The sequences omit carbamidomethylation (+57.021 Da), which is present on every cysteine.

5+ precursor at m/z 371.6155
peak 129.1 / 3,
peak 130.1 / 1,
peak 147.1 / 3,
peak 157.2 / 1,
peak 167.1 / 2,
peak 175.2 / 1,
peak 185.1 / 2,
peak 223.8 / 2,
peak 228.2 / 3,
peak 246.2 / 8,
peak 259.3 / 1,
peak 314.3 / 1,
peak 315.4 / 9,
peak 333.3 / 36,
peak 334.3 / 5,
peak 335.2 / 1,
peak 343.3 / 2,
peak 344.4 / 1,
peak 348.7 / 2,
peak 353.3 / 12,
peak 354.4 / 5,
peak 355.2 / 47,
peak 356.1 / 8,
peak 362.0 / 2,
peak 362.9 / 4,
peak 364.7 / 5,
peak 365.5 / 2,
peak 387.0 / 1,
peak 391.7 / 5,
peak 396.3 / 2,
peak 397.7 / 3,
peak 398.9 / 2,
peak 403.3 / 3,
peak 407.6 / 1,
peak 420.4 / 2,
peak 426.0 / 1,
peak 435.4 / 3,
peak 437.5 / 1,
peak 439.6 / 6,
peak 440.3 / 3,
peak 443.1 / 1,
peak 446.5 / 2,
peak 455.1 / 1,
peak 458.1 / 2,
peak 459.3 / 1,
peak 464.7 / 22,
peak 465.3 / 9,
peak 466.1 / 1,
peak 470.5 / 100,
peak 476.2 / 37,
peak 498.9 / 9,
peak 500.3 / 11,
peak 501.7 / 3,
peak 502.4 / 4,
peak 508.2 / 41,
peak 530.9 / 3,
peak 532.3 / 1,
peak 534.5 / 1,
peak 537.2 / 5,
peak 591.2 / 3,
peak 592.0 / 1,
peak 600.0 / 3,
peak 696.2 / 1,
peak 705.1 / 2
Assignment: VKLSVHQFKPEDISVK [secure]
Mods: none | Monoisotopic mass: 1853.0411 Da | Error: +0.0 ppm | Share of listed intensity explained: 57% | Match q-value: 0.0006 | Protein's organism: Magallana gigas | Observed mass: 1853.041 Da | Order taken from the database: V1-Q7, F8-I13
Fragment assignments: y1-H2O+ 129.1, y1+ 147.1, y2+ 246.2, y3-H2O+ 315.4, y3+ 333.3, y9+++ 355.2, b12-H2O+++ or b12-NH3+++ 464.7, b8++ or b12+++ 470.5, b13+++ 508.2

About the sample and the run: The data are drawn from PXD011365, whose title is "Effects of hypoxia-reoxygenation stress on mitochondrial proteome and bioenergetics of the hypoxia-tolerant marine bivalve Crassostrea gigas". Derived from Magallana gigas. The digest was prepared with trypsin. Low-resolution MS/MS; allow 0.5 m/z on fragment masses.